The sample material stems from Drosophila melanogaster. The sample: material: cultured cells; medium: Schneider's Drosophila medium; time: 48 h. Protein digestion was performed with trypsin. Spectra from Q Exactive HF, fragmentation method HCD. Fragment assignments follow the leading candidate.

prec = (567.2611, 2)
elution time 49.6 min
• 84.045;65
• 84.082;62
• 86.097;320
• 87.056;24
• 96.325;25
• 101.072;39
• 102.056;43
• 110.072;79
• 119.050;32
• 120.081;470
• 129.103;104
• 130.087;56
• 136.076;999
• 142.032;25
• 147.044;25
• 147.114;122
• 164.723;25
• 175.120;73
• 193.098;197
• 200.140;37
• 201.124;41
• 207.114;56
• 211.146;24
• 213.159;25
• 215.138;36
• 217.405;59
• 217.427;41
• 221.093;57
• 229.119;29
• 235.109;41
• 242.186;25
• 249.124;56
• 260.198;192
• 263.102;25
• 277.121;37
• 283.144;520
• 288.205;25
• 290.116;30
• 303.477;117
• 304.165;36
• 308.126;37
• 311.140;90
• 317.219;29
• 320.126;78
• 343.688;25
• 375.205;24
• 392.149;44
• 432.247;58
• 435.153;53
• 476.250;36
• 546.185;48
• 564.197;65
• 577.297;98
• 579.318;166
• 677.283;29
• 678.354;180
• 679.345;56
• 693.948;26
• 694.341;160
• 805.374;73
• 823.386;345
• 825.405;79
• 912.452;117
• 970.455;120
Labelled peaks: Imm-E-H2O at 84.045; Imm-K-NH3 at 84.082; Imm-L/I at 86.097; Imm-E at 102.056; Imm-F at 120.081; y1-H2O at 129.103; y1-NH3 at 130.087; Imm-Y at 136.076; y1 at 147.114; DI-CO internal at 201.124; DI internal at 229.119; DF-CO internal at 235.109; y2-H2O at 242.186; FE-CO internal at 249.124; y2 at 260.198; DF internal at 263.102; FE internal at 277.121; a2 at 283.144; b2 at 311.140; DFG internal at 320.126; FED internal at 392.149; y4 at 432.247; DFGD internal at 435.153; y5 at 579.318; y6 at 694.341; y7-H2O at 805.374; y7 at 823.386; y8 at 970.455
Peptide: YFEDFGDIK
Assignment confidence: very strong, 99%
Alternatives: n/a
Bond coverage: 7 of 8
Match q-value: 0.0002
From protein: WD repeat-containing protein 55 homolog (CG14722, Q8T088)
Protein positions: 441-449
Observed mass: 1132.508 Da